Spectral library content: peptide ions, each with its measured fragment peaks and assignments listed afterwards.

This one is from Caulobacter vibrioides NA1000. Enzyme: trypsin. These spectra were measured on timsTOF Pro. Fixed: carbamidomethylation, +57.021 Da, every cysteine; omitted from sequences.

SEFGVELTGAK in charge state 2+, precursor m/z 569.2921
moz=217.081; intensity=11; annotation=b2
moz=249.126; intensity=2
moz=259.106; intensity=2
moz=275.171; intensity=5; annotation=y3
moz=304.165; intensity=3; annotation=internal FGV
moz=346.141; intensity=3; annotation=b3-H2O
moz=362.133; intensity=5
moz=374.121; intensity=2
moz=374.212; intensity=5
moz=376.219; intensity=10; annotation=y4
moz=393.181; intensity=2
moz=399.222; intensity=2; annotation=internal GVEL
moz=415.198; intensity=5
moz=421.174; intensity=9; annotation=b4
moz=443.235; intensity=2
moz=444.206; intensity=2
moz=452.253; intensity=2; annotation=y9-H2O++
moz=474.238; intensity=2
moz=487.298; intensity=7
moz=489.286; intensity=2
moz=489.303; intensity=27; annotation=y5
moz=492.249; intensity=4
moz=493.190; intensity=2
moz=499.258; intensity=2
moz=499.276; intensity=2
moz=501.225; intensity=4
moz=514.279; intensity=3
moz=518.304; intensity=2
moz=520.243; intensity=2; annotation=b5
moz=534.260; intensity=2
moz=542.276; intensity=2
moz=546.286; intensity=5
moz=557.289; intensity=2
moz=600.333; intensity=6; annotation=y6-H2O
moz=602.328; intensity=2
moz=610.317; intensity=3
moz=618.345; intensity=60; annotation=y6
moz=628.331; intensity=2
moz=630.335; intensity=2
moz=646.339; intensity=2
moz=699.338; intensity=3
moz=717.414; intensity=26; annotation=y7
moz=748.382; intensity=2
moz=756.407; intensity=5
moz=756.429; intensity=2; annotation=y8-H2O
moz=765.364; intensity=2
moz=765.399; intensity=11
moz=774.399; intensity=3
moz=774.436; intensity=76; annotation=y8
moz=779.373; intensity=6
moz=814.380; intensity=2
moz=869.424; intensity=3
moz=876.451; intensity=2
moz=877.425; intensity=4
moz=894.440; intensity=3
moz=894.459; intensity=4
moz=903.490; intensity=2; annotation=y9-H2O
moz=906.451; intensity=2
moz=911.433; intensity=9
moz=911.447; intensity=4
moz=921.504; intensity=100; annotation=y9
moz=943.452; intensity=3
moz=1032.535; intensity=6; annotation=y10-H2O
moz=1137.600; intensity=4
Match confidence: 99%

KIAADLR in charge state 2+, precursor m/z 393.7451
moz=212.149; intensity=3
moz=224.171; intensity=2
moz=226.157; intensity=2
moz=248.096; intensity=3
moz=258.106; intensity=4
moz=261.111; intensity=4
moz=271.175; intensity=11; annotation=y2-NH3
moz=288.181; intensity=2
moz=288.201; intensity=65; annotation=y2
moz=289.214; intensity=2
moz=289.734; intensity=2
moz=299.171; intensity=1
moz=313.217; intensity=5
moz=313.225; intensity=3; annotation=b3
moz=343.198; intensity=2
moz=352.144; intensity=2
moz=371.173; intensity=3
moz=371.206; intensity=1
moz=372.189; intensity=2
moz=378.211; intensity=2
moz=386.202; intensity=6; annotation=y3-NH3
moz=400.253; intensity=2
moz=403.233; intensity=4; annotation=y3
moz=410.276; intensity=2
moz=439.247; intensity=2
moz=457.242; intensity=5; annotation=y4-NH3
moz=474.269; intensity=7; annotation=y4
moz=476.283; intensity=2
moz=481.265; intensity=2
moz=485.279; intensity=2
moz=499.288; intensity=1; annotation=b5
moz=499.302; intensity=4
moz=500.293; intensity=2
moz=503.283; intensity=2
moz=527.286; intensity=4; annotation=y5-H2O
moz=545.305; intensity=100; annotation=y5
moz=641.379; intensity=2
moz=658.388; intensity=56; annotation=y6
moz=668.379; intensity=6
Match confidence: 99%

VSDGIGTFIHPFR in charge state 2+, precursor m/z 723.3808
moz=249.115; intensity=2
moz=258.141; intensity=7
moz=260.088; intensity=4; annotation=internal SDG
moz=261.121; intensity=2
moz=286.139; intensity=2; annotation=internal DGI
moz=302.133; intensity=2; annotation=b3
moz=322.185; intensity=3; annotation=y2
moz=327.161; intensity=8
moz=341.151; intensity=8; annotation=b4-H2O
moz=345.172; intensity=5
moz=346.180; intensity=2
moz=359.158; intensity=15; annotation=b4
moz=373.171; intensity=11; annotation=internal SDGI
moz=401.237; intensity=4
moz=419.239; intensity=64; annotation=y3
moz=426.236; intensity=6
moz=444.246; intensity=22; annotation=a5
moz=472.240; intensity=7; annotation=b5
moz=478.765; intensity=2; annotation=y8-H2O++
moz=487.770; intensity=4; annotation=y8++
moz=488.263; intensity=4
moz=500.269; intensity=4
moz=511.252; intensity=3; annotation=b6-H2O
moz=513.222; intensity=2
moz=513.236; intensity=3
moz=528.251; intensity=3
moz=528.292; intensity=2
moz=539.291; intensity=2
moz=556.298; intensity=48; annotation=y4
moz=573.268; intensity=5
moz=612.288; intensity=2; annotation=b7-H2O
moz=630.327; intensity=8; annotation=y11++
moz=635.317; intensity=2
moz=664.837; intensity=2; annotation=y12-H2O++
moz=669.382; intensity=25; annotation=y5
moz=673.844; intensity=10; annotation=y12++
moz=715.874; intensity=3
moz=730.365; intensity=4
moz=733.383; intensity=2
moz=750.401; intensity=3
moz=759.364; intensity=7; annotation=b8-H2O
moz=777.386; intensity=2; annotation=b8
moz=778.379; intensity=5
moz=816.447; intensity=32; annotation=y6
moz=862.346; intensity=2
moz=862.460; intensity=2; annotation=a9
moz=863.475; intensity=3
moz=863.848; intensity=2
moz=890.471; intensity=3; annotation=b9
moz=917.497; intensity=17; annotation=y7
moz=957.500; intensity=7; annotation=y8-NH3
moz=974.520; intensity=65; annotation=y8
moz=975.506; intensity=10
moz=976.523; intensity=4
moz=1027.531; intensity=12; annotation=b10
moz=1087.609; intensity=13; annotation=y9
moz=1088.574; intensity=3
moz=1144.632; intensity=32; annotation=y10
moz=1185.655; intensity=2
moz=1259.651; intensity=21; annotation=y11
moz=1347.697; intensity=4
moz=1409.724; intensity=3
moz=1427.756; intensity=11
moz=1445.753; intensity=100; annotation=p
Match confidence: 99%